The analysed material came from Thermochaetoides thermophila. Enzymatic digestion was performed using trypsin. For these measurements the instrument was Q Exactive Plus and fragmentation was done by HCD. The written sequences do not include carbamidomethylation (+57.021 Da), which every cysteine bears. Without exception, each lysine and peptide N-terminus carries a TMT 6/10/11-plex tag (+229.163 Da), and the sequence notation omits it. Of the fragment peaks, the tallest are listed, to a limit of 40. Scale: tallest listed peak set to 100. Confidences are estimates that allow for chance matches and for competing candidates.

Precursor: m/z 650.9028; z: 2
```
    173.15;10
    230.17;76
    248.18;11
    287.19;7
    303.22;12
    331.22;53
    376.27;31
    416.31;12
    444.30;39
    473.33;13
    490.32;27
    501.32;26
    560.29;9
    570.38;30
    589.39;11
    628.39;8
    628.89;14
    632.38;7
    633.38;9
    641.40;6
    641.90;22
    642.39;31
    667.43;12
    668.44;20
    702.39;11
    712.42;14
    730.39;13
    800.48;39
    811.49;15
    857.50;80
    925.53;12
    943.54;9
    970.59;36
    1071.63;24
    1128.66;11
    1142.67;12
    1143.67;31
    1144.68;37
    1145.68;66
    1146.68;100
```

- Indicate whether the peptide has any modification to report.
  None.

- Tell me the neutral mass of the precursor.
  Take the m/z, subtract 1.00728, multiply what remains by 2, and you get 1299.791 Da.

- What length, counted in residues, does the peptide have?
  Peptide length = 8 residues.

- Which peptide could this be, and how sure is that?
  TIGPNVNK (99%)

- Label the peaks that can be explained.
  cleaved tag = 230.17; a1+ = 303.22; b1+ = 331.22; y1+ = 376.27; a2+ = 416.31; b2+ = 444.30; a3+ = 473.33; y2+ = 490.32; b3+ = 501.32; y3+ = 589.39; parent-H2O++ = 641.90; parent-NH3++ = 642.39; b5+ = 712.42; y5+ = 800.48; b6+ = 811.49; y6+ = 857.50; b7+ = 925.53; y7+ = 970.59

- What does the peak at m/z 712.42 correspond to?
  Ion: b5+. m/z: 712.42. Corresponds to the first 5 residues (TIGPN), charge 1+.

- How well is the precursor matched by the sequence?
  Expected m/z 650.9031; deviation -0.4 ppm.

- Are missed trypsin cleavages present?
  None present.